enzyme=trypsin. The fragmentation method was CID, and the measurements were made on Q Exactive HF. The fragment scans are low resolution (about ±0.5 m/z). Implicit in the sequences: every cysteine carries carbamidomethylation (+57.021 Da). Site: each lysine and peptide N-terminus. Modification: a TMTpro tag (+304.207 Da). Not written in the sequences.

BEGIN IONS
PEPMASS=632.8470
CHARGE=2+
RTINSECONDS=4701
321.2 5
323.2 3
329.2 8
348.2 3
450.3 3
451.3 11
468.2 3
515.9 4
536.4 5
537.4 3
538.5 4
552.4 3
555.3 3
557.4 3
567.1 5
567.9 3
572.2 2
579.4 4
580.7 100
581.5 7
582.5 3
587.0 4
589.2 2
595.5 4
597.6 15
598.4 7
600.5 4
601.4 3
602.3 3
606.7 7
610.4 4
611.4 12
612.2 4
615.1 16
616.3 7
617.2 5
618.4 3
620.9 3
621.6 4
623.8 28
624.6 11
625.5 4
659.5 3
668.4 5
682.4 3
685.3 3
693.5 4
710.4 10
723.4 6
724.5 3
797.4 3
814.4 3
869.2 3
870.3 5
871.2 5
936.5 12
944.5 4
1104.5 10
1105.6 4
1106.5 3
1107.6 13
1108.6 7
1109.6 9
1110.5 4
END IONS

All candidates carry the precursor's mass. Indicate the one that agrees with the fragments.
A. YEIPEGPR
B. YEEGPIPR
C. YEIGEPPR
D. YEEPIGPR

YEIPEGPR (A). The counts of b and y ions that match are 8 for A, 4 for B, 6 for C and 6 for D.

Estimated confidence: strong, 90%
Fragment assignments: 329.2 y3 | 468.2 b1 | 555.3 y5 | 579.4 b2-H2O | 623.8 prec-H2O 2+ | 668.4 y6 | 682.4 a3 | 710.4 b3 | 797.4 y7 | 936.5 b5